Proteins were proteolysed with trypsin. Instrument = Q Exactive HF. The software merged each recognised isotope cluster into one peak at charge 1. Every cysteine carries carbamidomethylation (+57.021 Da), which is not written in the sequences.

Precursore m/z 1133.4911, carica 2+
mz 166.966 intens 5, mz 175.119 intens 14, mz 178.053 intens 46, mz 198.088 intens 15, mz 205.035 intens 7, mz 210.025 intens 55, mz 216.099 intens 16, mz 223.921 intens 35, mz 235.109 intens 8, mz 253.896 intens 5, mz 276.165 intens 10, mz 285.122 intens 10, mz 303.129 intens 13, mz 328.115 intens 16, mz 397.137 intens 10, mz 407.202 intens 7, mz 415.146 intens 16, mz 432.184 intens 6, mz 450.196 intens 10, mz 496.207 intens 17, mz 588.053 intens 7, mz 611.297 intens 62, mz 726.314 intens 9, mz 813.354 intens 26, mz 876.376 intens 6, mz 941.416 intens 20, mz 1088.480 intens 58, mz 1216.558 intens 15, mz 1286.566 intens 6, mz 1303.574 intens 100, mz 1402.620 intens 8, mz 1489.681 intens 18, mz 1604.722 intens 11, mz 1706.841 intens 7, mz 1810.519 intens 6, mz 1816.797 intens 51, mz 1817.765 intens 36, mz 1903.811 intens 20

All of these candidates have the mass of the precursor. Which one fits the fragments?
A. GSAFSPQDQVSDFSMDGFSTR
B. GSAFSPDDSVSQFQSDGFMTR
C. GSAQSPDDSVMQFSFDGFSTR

B (GSAFSPDDSVSQFQSDGFMTR). Matching b and y ions: 7 for A, 17 for B and 4 for C.

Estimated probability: 0.99
What each peak is:
* 175.119 = y1
* 198.088 = b3-H2O
* 216.099 = b3
* 235.109 = int FS
* 276.165 = y2
* 328.115 = int PDD
* 407.202 = y3
* 415.146 = int SPDD
* 432.184 = b5-H2O
* 450.196 = b5
* 611.297 = y5
* 726.314 = y6
* 813.354 = y7
* 941.416 = y8
* 1088.480 = y9
* 1216.558 = y10
* 1286.566 = y11-NH3
* 1303.574 = y11
* 1402.620 = y12
* 1489.681 = y13
* 1604.722 = y14
* 1816.797 = y16
* 1903.811 = y17